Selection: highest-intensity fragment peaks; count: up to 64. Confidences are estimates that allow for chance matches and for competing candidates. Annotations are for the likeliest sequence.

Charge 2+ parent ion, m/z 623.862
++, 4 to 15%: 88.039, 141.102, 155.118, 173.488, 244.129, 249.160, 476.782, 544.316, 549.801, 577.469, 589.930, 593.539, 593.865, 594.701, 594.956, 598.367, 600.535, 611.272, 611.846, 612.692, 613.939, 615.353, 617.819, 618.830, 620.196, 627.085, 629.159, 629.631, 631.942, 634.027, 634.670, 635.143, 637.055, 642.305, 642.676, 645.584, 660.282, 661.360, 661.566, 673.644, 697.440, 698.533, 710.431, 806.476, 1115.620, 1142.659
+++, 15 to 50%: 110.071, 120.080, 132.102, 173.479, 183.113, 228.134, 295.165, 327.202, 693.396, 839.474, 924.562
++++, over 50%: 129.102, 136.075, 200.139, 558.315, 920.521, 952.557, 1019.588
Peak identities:
132.102 → y(1) +L
295.165 → y(2) +Y
693.396 → y(5) +REL
806.476 → y(6) +L
920.521 → y(7) +N
1019.588 → y(8) +V
228.134 → b(2) +NL
327.202 → b(3) +V
710.431 → b(6) +NLR
839.474 → b(7) +E
952.557 → b(8) +L
476.782 → b(8)++
1115.620 → b(9) +Y
558.315 → b(9)++
549.801 → b(9)-NH3++
200.139 → a(2)
924.562 → a(8)
615.353 → parent-NH3++
136.075 → imm Y
Top candidate: NLVNLRELYL - almost certain, 99%
Elemental formula: C57H95N15O16
Calculated mass: 1245.7081 Da
Share of listed intensity explained: 55%
Bonds covered: 8 of 9
Species: Homo sapiens
Observed mass: 1245.709 Da

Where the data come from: The sample was sourced from Homo sapiens. Recorded for this sample: run type: fraction series; strain: SK-N-MC expressing HLA-A*02:01; material: cells; health: Ewing sarcoma; treatment: interferon gamma; dose: 100 IU/mL; time: 24 h; extract: HLA class I peptides (bb7.2 immunoprecipitation); fraction: 5. The peptides were measured without protease digestion. Mass spectrometer Orbitrap Fusion, fragmentation HCD.